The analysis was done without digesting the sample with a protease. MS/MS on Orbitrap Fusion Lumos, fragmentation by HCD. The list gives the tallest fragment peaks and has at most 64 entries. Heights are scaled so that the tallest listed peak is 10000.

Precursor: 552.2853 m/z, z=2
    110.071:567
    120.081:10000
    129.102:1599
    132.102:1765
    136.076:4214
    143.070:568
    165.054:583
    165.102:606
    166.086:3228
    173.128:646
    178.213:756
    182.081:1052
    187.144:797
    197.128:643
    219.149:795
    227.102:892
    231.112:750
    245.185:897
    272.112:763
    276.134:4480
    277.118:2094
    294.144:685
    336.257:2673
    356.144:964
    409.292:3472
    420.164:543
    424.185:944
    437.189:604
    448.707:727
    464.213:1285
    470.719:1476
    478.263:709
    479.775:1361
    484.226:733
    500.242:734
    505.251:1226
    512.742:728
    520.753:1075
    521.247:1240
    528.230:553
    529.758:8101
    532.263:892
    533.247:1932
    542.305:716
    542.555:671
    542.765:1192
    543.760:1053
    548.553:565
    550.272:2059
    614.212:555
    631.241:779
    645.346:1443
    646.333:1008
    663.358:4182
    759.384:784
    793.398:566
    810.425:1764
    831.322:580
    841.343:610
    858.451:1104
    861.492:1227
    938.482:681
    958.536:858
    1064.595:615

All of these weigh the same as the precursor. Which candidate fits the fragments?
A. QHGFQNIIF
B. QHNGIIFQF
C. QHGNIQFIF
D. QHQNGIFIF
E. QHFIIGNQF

Pick B, QHNGIIFQF.

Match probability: 0.99
Peak labels:
110.071  imm. H
120.081  imm. F
166.086  y1
276.134  y2-H2O
277.118  y2-NH3
294.144  y2
420.164  b4-NH3
424.185  y3-NH3
437.189  b4
532.263  b5-H2O
533.247  b5-NH3
550.272  b5
645.346  b6-H2O
646.333  b6-NH3
663.358  b6
793.398  b7-NH3
810.425  b7
938.482  b8